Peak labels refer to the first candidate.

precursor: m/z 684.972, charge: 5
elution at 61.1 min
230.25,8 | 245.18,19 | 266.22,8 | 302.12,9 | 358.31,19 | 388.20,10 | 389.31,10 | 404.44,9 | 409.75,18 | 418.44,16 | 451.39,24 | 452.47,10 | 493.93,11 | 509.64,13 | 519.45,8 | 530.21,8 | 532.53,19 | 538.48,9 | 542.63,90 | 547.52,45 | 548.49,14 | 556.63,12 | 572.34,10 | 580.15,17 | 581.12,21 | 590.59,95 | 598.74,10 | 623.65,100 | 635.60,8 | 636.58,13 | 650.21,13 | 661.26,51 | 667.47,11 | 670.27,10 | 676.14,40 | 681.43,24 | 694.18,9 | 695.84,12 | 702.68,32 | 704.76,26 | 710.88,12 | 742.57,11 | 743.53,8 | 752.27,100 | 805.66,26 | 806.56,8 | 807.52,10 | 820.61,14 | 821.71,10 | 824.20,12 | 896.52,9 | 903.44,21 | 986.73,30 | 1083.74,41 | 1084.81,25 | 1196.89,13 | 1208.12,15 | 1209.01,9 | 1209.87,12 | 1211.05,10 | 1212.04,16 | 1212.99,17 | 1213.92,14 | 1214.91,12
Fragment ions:
389.31  y3 +TLR
681.43  y5 +YE
986.73  y8 +PAH
493.93  y8 2+
1083.74  y9 +P
542.63  y9 2+
1196.89  y10 +L
418.44  b1 +(+304.21)-I
805.66  b5
702.68  b10 2+
752.27  b11 2+ +V
820.61  b12 2+ +H
590.59  b13 3+ +E
623.65  b14 3+ +V
661.26  b15 3+ +L
806.56  b5 M+1
1084.81  y9 M+1
Top hit: (+304.21)-ISNADERLEAVHEVLMLLPPAHYETLR
How sure: high, 98%
Other possibilities: -
Mods: a TMTpro tag on the N-terminus | Share of listed intensity explained: 51% | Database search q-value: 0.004 | Protein: Beta-chimaerin (Chn2, Q80XD1) | Location: 242-268 | Taxon: Mus musculus | Residues whose order the peaks leave open: S2-D5, E6-A10, M16-L17, P20-H22, Y23-E24, T25-R27

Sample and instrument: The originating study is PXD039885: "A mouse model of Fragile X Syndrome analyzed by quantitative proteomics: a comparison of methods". Source organism: Mus musculus. The sample: material: cerebellum; tmt mix: wild type and Fmr1 knockout. Proteolytic enzyme: trypsin. Instrument = Orbitrap Eclipse; fragmentation = HCD. Fragment tolerance: 0.5 m/z.